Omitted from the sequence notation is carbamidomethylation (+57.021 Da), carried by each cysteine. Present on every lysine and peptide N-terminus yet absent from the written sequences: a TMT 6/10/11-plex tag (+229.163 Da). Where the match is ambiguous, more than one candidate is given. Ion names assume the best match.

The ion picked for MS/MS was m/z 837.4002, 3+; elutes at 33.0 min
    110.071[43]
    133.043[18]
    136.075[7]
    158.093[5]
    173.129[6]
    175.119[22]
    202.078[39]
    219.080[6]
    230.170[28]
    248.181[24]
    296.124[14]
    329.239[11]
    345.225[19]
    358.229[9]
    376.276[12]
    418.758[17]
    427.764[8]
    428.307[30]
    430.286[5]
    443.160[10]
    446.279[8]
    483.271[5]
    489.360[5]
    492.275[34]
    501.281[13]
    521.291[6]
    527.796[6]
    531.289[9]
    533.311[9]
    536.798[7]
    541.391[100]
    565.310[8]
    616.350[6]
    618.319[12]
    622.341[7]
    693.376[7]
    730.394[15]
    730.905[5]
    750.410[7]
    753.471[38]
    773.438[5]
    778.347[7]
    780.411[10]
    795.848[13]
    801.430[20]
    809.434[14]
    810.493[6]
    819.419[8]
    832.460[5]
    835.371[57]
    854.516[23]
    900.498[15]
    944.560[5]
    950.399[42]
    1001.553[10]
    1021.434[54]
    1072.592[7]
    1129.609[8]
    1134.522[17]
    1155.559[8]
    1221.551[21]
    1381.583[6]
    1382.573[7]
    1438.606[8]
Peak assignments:
- 175.119: y1+
- 345.225: y3+
- 531.289: y5+
- 618.319: y6+
- 778.347: y7+
- 835.371: y8+
- 950.399: y9+
- 1021.434: y10+
- 1134.522: y11+
- 1221.551: y12+
- 1381.583: y13+
- 1438.606: y14+
- 329.239: b1+
- 428.307: b2+
- 541.391: b3+
- 753.471: b5+
- 854.516: b6+
- 1001.553: b7+
- 1072.592: b8+
- 1129.609: b9+
- 158.093: y1-NH3+
- 219.080: int(M(ox)A)
- 133.043: immonium C(cam)
- 230.170: tag ion
Suggested sequence: VVLPDTM(ox)AGCSLADGCSGEGLR, probability 99%
Chemical formula: C99[13C]4H173N28[15N]O37S3 | Calculated mass: 2509.1814 Da | Intensity explained: 55% | Bonds covered: 18 of 21

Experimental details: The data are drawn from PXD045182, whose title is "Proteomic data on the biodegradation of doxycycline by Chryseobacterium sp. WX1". This sample is of Chryseobacterium sp. P567 origin. Experimental condition: strain: WX1; material: cells; time: 24 h; medium: doxycycline degradation medium. Proteins were proteolysed with trypsin. Which instrument and fragmentation? Orbitrap Exploris 480 and HCD.